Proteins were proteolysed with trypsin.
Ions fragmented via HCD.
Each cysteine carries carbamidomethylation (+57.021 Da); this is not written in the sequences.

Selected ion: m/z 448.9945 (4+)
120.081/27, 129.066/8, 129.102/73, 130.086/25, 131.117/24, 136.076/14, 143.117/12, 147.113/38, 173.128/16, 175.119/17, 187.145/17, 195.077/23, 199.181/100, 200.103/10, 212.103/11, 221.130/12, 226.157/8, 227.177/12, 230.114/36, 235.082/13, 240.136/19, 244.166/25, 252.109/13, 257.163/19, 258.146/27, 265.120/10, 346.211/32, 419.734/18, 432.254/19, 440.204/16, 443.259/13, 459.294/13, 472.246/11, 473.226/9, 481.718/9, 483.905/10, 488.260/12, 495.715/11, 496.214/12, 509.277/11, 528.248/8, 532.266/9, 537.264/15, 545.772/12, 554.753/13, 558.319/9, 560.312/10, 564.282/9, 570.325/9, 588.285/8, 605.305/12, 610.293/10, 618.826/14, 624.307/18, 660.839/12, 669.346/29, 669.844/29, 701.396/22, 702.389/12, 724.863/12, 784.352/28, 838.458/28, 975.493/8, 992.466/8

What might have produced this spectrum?
LITQTFNHHNQLAQK
Confidence: 99%

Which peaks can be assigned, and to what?
120.081 = imm F, 129.102 = y1-H2O, 130.086 = y1-NH3, 147.113 = y1, 199.181 = a2, 227.177 = b2, 257.163 = y2-H2O, 258.146 = y2-NH3, 346.211 = y3, 419.734 = y7²⁺, 459.294 = y4, 488.260 = y8²⁺, 570.325 = y5-NH3, 610.293 = y10-NH3²⁺, 618.826 = y10²⁺, 660.839 = y11-NH3²⁺, 669.346 = y11²⁺, 669.844 = y11²⁺ isotope, 701.396 = y6, 724.863 = y12-NH3²⁺, 838.458 = y7

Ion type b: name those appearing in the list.
b2.

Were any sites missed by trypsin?
None present.

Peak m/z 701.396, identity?
Identity of m/z 701.396: y6 - the last 6 residues (NQLAQK), charge 1+.

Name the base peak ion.
m/z 199.181 represents a2, namely the first 2 residues (LI), charge 1+, minus CO.